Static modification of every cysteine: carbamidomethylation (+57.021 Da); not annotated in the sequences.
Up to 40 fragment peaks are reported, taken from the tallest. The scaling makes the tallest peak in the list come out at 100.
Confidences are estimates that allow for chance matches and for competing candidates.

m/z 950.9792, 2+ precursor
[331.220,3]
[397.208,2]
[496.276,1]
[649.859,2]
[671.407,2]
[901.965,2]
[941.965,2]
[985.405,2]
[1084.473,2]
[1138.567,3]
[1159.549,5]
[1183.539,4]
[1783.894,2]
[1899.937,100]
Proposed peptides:
#1 [Acetyl]-ATLSVVEPQEMEVDRR | 0.60
Peak identities:
331.220 → y2+
397.208 → b4-H2O+
496.276 → b5-H2O+
941.965 → precursor-H2O++
1159.549 → y9+

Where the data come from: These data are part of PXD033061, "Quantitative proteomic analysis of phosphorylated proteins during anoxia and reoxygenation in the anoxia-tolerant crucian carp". In terms of species, the sample is from Carassius carassius. Sample conditions: material: brain; extract: phosphopeptides (TiO2 enrichment). The enzyme used for digestion was trypsin. Spectrometer: Q Exactive.